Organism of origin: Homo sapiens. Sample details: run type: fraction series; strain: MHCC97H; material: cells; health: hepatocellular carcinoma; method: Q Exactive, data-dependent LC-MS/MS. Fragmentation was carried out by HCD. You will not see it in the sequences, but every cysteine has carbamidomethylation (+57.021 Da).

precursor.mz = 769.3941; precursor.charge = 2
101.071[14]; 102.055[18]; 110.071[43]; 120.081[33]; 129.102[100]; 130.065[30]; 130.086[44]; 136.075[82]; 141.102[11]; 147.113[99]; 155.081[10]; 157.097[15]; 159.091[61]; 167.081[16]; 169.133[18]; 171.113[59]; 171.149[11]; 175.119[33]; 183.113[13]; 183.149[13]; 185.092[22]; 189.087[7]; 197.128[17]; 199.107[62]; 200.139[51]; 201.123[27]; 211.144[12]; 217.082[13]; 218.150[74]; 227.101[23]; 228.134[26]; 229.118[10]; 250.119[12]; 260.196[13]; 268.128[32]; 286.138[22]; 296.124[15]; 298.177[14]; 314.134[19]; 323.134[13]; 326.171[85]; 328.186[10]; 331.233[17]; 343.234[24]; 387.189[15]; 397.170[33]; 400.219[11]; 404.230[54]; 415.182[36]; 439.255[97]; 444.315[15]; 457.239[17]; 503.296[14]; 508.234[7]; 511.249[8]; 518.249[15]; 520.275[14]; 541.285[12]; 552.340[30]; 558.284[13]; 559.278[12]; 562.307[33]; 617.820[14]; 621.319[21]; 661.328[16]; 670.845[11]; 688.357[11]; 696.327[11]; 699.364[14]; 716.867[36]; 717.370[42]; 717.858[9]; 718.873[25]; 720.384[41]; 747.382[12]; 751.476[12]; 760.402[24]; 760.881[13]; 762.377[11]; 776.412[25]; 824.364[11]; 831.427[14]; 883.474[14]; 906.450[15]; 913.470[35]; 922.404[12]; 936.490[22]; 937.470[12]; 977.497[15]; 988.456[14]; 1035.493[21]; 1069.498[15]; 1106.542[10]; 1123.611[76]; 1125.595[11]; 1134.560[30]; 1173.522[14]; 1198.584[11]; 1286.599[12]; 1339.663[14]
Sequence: TPSEPIHCIVWAK
Certainty: confident, 99%
Other possibilities: n/a
Mods: only the fixed ones
Monoisotopic mass: 1536.7759 Da
Explained intensity: 56%
Protein match: SUMO-activating enzyme subunit 2 (UBA2, Q9UBT2)
Order not shown by the fragments: P5-I6
Assignments: 102.06 -> Imm-E; 110.07 -> Imm-H; 129.10 -> y1-H2O; 130.09 -> y1-NH3; 147.11 -> y1; 157.10 -> int(PS-CO); 159.09 -> Imm-W; 167.08 -> int(PS-H2O); 171.11 -> a2; 183.15 -> int(PI-CO); 185.09 -> int(PS); 189.09 -> int(SE-CO); 199.11 -> b2; 200.14 -> y2-H2O; 201.12 -> y2-NH3; 211.14 -> int(PI); 217.08 -> int(SE); 218.15 -> y2; 227.10 -> int(EP); 268.13 -> b3-H2O; 286.14 -> b3; 296.12 -> int(PSE-H2O); 314.13 -> int(PSE); 387.19 -> a4; 397.17 -> b4-H2O; 404.23 -> y3; 415.18 -> b4; 457.24 -> y7++; 503.30 -> y4; 508.23 -> int(PIHC); 518.25 -> b9++; 562.31 -> y9++; 617.82 -> y10-H2O++; 621.32 -> int(PIHCI); 661.33 -> int(PSEPIH); 718.87 -> y12++; 720.38 -> int(PIHCIV); 760.88 -> p-NH3++; 762.38 -> b7; 776.41 -> y6; 913.47 -> y7; 922.40 -> b8; 1035.49 -> b9; 1123.61 -> y9; 1134.56 -> b10